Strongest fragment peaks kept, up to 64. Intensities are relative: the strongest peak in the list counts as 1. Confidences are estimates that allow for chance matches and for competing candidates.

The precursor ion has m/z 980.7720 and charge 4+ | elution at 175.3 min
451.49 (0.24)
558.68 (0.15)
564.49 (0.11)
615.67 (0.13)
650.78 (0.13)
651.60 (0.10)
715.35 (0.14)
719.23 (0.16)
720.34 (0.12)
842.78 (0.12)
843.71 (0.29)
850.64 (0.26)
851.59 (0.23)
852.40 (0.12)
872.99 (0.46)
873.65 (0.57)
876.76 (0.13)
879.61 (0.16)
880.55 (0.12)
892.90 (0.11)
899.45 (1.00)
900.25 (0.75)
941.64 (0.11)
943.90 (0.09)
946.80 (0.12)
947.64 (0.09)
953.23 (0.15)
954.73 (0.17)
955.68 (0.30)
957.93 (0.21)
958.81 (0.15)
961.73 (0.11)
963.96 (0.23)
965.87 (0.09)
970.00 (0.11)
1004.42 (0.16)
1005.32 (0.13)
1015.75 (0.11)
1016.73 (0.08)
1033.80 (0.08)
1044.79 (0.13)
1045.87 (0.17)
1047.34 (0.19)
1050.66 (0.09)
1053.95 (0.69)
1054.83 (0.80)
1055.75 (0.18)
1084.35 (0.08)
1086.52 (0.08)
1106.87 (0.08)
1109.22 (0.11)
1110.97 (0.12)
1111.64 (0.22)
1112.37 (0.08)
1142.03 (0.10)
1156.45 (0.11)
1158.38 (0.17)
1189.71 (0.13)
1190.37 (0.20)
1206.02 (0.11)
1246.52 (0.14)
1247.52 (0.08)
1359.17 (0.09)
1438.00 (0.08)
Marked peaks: 451.49 y1, 850.64 y5, 1053.95 y15(2+), 957.93 b16(2+), 1106.87 y7-NH3, 899.45 b15-H2O(2+), 946.80 y13(2+) or y6-NH3
Matches:
- [TMTpro]-SLTPVTLVLAEDGTIVDDDDYFLC[Carbamidomethyl]LPSNTK[TMTpro] [90%]
Monoisotopic mass: 3919.0309 Da | Error: +7.1 ppm | Intensity explained: 21% | Backbone bonds with an ion: 4 of 29 | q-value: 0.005 | Measured neutral mass: 3919.059 Da

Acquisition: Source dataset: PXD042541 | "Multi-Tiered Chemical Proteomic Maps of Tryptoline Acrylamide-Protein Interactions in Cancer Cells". The origin of the sample is Homo sapiens. Enzyme used for proteolysis: trypsin. Fragmentation = CID. The fragment scans are low resolution (about ±0.5 m/z).